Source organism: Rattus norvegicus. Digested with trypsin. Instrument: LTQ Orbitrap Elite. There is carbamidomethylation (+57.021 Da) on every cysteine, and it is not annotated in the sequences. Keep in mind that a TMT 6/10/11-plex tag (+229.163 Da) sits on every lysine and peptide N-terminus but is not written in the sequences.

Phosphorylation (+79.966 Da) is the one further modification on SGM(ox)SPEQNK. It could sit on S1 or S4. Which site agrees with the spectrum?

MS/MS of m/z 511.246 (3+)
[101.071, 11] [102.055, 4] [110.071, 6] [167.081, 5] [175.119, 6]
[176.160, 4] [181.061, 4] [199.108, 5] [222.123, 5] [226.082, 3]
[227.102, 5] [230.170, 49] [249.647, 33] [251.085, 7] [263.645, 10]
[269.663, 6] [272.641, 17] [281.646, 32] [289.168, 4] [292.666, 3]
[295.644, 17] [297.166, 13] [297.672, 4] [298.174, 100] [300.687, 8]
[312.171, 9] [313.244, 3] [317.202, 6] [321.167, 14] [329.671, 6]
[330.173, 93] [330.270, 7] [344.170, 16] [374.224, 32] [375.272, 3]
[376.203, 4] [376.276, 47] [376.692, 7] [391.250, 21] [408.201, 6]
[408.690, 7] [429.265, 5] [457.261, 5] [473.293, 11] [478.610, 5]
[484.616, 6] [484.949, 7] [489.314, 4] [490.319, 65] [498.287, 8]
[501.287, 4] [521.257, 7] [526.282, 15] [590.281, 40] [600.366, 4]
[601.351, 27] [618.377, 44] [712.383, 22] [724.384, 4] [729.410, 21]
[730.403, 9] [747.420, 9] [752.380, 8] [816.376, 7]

The site turns out to be S4: SGM(ox)S(ph)PEQNK. The ion evidence from b1 at 317.202, b2 at 374.224 and b3 at 521.257 matches a modified S4 and not a modification on S1.

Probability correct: 0.99
Fragment assignments: 376.276 -> y1 | 490.319 -> y2 | 618.377 -> y3 | 747.420 -> y4 | 317.202 -> b1 | 374.224 -> b2 | 521.257 -> b3 | 473.293 -> y2-17 | 600.366 -> y3-18 | 601.351 -> y3-17 | 729.410 -> y4-18 | 457.261 -> b3-64 | 590.281 -> b4-98 | 816.376 -> b6-98 | 101.071 -> imm Q | 102.055 -> imm E | 230.170 -> intact tag